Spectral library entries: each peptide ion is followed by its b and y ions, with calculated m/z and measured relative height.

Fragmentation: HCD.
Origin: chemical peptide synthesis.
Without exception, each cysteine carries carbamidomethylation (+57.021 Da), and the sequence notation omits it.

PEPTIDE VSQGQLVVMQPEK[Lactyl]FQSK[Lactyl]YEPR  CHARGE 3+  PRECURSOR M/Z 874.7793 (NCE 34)
175.119	50	y1
272.172	100	y2
372.188	8	b4
401.214	18	y3
564.278	32	y4
613.330	20	b6
712.399	21	b7
764.394	20	y5
776.886	19	y11^2
811.467	16	b8
851.426	62	y6
979.484	45	y7
1126.553	74	y8
1326.669	27	y9
1552.764	66	y11

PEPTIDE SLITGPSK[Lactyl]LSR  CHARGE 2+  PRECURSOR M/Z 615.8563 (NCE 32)
175.119	14	y1
201.123	62	b2
262.151	4	y2
314.207	19	b3
375.235	8	y3
380.222	17	y6^2
408.732	14	y7^2
415.255	12	b4
459.256	13	y8^2
472.277	2	b5
515.798	7	y9^2
575.351	5	y4
656.361	1	b7
662.383	3	y5
759.436	44	y6
816.457	79	y7
856.477	1	b8
917.505	100	y8
1030.589	24	y9

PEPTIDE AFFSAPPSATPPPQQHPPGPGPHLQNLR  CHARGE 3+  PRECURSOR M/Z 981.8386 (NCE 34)
175.119	31	y1
219.113	26	b2
544.802	10	y10^2
641.854	68	y12^2
886.969	17	y16^2
935.495	26	y17^2
984.022	100	y18^2
1034.545	10	y19^2
1088.596	9	y10
1162.106	29	y22^2
1185.649	31	y11
1210.633	69	y23^2
1282.702	88	y12

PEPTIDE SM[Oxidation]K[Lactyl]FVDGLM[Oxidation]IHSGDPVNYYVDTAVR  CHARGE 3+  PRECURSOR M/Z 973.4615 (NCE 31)
175.119	39	y1
235.075	45	b2
274.187	1	y2
412.219	1	y7^2
435.191	100	b3
446.272	49	y4
561.299	21	y5
582.259	22	b4
600.306	1	y10^2
648.833	10	y11^2
660.367	15	y6
681.328	5	b5
682.323	6	b11^2
706.346	4	y12^2
796.355	1	b6
811.863	1	b14^2
823.431	18	y7
846.902	15	y15^2
853.376	2	b7
860.389	3	b15^2
903.444	6	y16^2
966.460	1	b8
966.945	1	b17^2
976.962	7	y17^2
986.494	18	y8
1033.504	2	y18^2
1062.015	17	y19^2
1100.537	21	y9
1119.528	27	y20^2
1169.063	30	y21^2
1199.605	2	y10
1242.597	20	y22^2
1296.658	79	y11
1342.655	14	y23^2
1372.633	2	b24^2
1411.685	4	y12
1450.671	1	b12
1468.707	13	y13
1507.692	1	b13
1555.739	20	y14
1622.719	1	b14
1692.798	11	y15
1805.882	2	y16

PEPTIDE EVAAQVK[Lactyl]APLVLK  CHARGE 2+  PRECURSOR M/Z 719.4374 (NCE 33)
147.113	14	y1
229.118	40	b2
260.197	26	y2
300.155	36	b3
359.265	17	y3
371.193	12	b4
420.781	2	y7^2
470.315	7	y8^2
472.349	3	y4
499.251	13	b5
534.345	4	y9^2
569.402	100	y5
569.863	2	y10^2
598.320	5	b6
640.439	63	y6
798.436	2	b7
840.555	92	y7
869.473	4	b8
939.624	74	y8
1067.682	33	y9
1138.719	27	y10
1209.757	24	y11

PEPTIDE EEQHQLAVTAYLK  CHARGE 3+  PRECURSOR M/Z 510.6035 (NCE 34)
147.113	40	y1
259.092	3	b2
260.197	50	y2
298.176	3	y5^2
326.638	4	b5^2
383.180	3	b6^2
387.151	2	b3
423.260	40	y3
494.297	42	y4
595.345	100	y5
652.269	17	b5
694.413	62	y6
765.353	11	b6
765.451	28	y7
836.390	17	b7
878.535	6	y8
1006.593	5	y9